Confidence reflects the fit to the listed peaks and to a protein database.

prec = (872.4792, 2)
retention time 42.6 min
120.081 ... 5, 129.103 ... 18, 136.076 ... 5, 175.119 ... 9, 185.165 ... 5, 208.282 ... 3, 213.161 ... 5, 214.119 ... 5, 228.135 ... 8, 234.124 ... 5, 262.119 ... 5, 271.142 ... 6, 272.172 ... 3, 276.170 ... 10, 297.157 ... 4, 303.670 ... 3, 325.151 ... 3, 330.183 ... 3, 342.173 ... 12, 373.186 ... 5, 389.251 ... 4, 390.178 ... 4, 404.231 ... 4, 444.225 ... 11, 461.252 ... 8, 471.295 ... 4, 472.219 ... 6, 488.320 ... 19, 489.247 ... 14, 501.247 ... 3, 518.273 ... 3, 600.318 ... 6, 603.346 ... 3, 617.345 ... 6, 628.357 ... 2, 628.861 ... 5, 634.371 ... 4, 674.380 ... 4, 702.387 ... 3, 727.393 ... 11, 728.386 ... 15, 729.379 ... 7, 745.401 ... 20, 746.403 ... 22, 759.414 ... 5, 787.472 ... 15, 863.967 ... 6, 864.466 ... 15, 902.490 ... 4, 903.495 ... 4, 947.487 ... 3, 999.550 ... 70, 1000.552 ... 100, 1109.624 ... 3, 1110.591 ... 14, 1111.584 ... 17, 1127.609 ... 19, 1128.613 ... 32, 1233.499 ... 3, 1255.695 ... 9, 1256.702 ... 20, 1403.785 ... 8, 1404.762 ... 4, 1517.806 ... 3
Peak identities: 175.12 = y1 +R | 276.17 = y2 +T | 389.25 = y3 +L | 488.32 = y4 +V | 603.35 = y5 +D | 674.38 = y6 +A | 787.47 = y7 +L | 902.49 = y8 +D | 999.55 = y9 +P | 1127.61 = y10 +Q | 1255.70 = y11 +K | 628.36 = y11^2 | 228.14 = b3 +AGV | 489.25 = b5 +NF | 617.35 = b6 +K | 745.40 = b7 +Q | 471.30 = y4-NH3 | 1110.59 = y10-NH3 | 325.15 = b4-NH3 | 472.22 = b5-NH3 | 600.32 = b6-NH3 | 727.39 = b7-H2O | 461.25 = a5 | 863.97 = prec-NH3^2 | 185.17 = internal-VL-CO | 213.16 = internal-VL | 214.12 = internal-VN | 234.12 = internal-NF-CO | 262.12 = internal-NF | 271.14 = internal-GVN | 404.23 = internal-FKQ | 518.27 = internal-NFKQ | 120.08 = Imm-F | 903.50 = y8 iso1 | 1111.58 = y10-NH3 iso1
ID: AGVNFKQPDLADVLTR
Certainty: 99%
Competing matches: none close
Matched intensity: 51%
Bonds covered: 12 of 15

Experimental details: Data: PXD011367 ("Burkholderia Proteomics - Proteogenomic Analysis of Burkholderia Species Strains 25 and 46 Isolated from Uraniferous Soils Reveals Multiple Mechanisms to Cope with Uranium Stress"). This sample is of Burkholderia sp. H5.7(2011) origin. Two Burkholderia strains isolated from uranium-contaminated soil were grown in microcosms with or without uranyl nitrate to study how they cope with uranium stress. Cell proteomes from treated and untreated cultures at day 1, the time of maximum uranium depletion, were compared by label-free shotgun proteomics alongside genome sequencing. The sample: strain: SRS-46; genome: SAMN08567954; material: cells; treatment: uranyl nitrate; dose: 1000 µM uranium; time: 1 day; medium: 4 M medium with 0.04% yeast extract. Digestion: trypsin. Run on Q Exactive.